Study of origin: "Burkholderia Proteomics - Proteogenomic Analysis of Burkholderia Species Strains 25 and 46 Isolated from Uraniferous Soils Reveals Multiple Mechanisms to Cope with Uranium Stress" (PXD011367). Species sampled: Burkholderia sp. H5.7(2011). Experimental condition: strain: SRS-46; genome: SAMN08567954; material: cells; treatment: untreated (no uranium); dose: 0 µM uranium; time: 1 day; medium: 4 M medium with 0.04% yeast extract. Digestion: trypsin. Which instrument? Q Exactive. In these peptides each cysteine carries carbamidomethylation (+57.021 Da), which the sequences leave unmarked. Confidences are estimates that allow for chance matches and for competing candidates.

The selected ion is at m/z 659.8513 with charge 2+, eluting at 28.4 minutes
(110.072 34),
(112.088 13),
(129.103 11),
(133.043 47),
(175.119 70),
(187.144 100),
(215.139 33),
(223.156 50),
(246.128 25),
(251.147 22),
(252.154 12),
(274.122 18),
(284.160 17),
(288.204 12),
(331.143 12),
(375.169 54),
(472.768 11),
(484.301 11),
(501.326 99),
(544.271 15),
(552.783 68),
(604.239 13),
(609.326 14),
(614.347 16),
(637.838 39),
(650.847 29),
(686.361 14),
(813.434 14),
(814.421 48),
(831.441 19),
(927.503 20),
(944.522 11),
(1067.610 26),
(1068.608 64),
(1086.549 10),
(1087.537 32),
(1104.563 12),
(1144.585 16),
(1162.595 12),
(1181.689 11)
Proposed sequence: TICLGASDGLRR (prob. 99%)
Calculated mass: 1317.6823 Da | Share of listed intensity explained: 71% | Bonds covered: 6 of 11 | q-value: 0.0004 | Residues the ladder does not order: G5-D8, G9-R11
Annotation:
(110.072 34) "?",
(112.088 13) "immonium R-NH3",
(129.103 11) "?",
(133.043 47) "immonium C(cam)",
(175.119 70) "y1",
(187.144 100) "a2",
(215.139 33) "b2",
(223.156 50) "?",
(246.128 25) "int IC-CO",
(251.147 22) "?",
(252.154 12) "?",
(274.122 18) "int IC",
(284.160 17) "?",
(288.204 12) "?",
(331.143 12) "int CLG",
(375.169 54) "b3",
(472.768 11) "y9(2+)",
(484.301 11) "y4-NH3",
(501.326 99) "y4",
(544.271 15) "y10-NH3(2+)",
(552.783 68) "y10(2+)",
(604.239 13) "?",
(609.326 14) "y11(2+)",
(614.347 16) "?",
(637.838 39) "?",
(650.847 29) "precursor-H2O(2+)",
(686.361 14) "y6-NH3",
(813.434 14) "y8-H2O",
(814.421 48) "y8-NH3",
(831.441 19) "y8",
(927.503 20) "y9-NH3",
(944.522 11) "y9",
(1067.610 26) "?",
(1068.608 64) "?",
(1086.549 10) "y10-H2O",
(1087.537 32) "y10-NH3",
(1104.563 12) "y10",
(1144.585 16) "b11",
(1162.595 12) "?",
(1181.689 11) "?"